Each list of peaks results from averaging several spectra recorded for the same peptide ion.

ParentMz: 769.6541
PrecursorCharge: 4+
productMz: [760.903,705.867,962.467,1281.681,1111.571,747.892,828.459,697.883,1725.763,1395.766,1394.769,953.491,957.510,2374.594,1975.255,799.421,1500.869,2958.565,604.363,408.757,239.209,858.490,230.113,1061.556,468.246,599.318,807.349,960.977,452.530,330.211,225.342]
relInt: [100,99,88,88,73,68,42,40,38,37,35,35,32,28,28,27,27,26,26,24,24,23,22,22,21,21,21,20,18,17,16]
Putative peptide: FVHTVASGYVTGAMFILGISAWYMLKGR (prob. 0.90)
Modifications: none
Chemical formula: C145H219N35O35S2
Explained intensity: 44%
Backbone bonds with an ion: 9 of 27
Order not fixed by the main ion series: F1-G8, G12-I16, G18-I19, S20-A21, W22-Y23, M24-R28
Fragment assignments:
m/z 230.113: internal TGA
m/z 604.363: y5
m/z 697.883: y12²⁺
m/z 799.421: b8
m/z 953.491: y7
m/z 957.510: y17²⁺
m/z 962.467: b9
m/z 1061.556: b10
m/z 1111.571: y9
m/z 1281.681: y11
m/z 1394.769: y12
m/z 1395.766: y12 iso1

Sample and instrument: The material is from Escherichia coli. Fragmented by HCD.